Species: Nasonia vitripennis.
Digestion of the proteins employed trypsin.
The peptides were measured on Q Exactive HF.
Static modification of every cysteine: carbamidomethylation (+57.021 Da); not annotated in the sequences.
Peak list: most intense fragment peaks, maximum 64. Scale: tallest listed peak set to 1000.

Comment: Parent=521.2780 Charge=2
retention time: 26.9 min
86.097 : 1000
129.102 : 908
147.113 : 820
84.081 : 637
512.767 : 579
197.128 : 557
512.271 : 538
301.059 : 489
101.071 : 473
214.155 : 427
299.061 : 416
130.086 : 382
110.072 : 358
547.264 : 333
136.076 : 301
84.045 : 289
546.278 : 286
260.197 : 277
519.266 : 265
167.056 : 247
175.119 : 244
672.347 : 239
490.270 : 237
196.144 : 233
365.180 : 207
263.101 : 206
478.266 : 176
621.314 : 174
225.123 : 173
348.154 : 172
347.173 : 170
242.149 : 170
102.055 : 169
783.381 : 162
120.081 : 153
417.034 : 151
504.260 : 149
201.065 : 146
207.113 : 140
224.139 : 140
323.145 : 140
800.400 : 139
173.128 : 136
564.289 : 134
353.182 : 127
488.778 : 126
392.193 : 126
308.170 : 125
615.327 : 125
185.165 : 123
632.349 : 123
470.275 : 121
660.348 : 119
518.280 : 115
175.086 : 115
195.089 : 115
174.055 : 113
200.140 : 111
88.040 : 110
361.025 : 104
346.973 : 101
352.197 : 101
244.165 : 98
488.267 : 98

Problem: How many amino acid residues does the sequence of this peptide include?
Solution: Peptide length = 8 residues.

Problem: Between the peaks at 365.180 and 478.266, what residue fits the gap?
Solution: Difference 113.086, in line with leucine or isoleucine (L/I) (residue mass 113.084).

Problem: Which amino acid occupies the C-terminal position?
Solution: Lysine [K].

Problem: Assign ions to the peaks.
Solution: 84.045 = imm. Q-17; 84.081 = imm. K-17; 86.097 = imm. L/I; 101.071 = a1; 110.072 = imm. H; 129.102 = y1-18; 130.086 = y1-17; 147.113 = y1; 195.089 = internal-GH; 214.155 = a2; 224.139 = b2-18; 225.123 = b2-17; 242.149 = b2; 308.170 = y4^2; 323.145 = internal-QGH; 347.173 = y2-18; 348.154 = y2-17; 352.197 = b3-18; 353.182 = b3-17; 365.180 = y2; 392.193 = y6-17^2; 478.266 = y3; 512.271 = p-18^2; 512.767 = p-17^2; 546.278 = b5-18; 547.264 = b5-17; 564.289 = b5; 615.327 = y4; 660.348 = b6-17; 672.347 = y5; 783.381 = y6-17; 800.400 = y6

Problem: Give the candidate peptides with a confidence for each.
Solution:
1) QLQGHIW[Dioxidation]K: probable, 90%

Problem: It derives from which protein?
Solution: Enolase-phosphatase E1 (A0A7M7Q3N3), residues 114 to 121.

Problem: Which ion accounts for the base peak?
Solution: Ion imm. L/I is the peak at m/z 86.097: the immonium ion of leucine or isoleucine.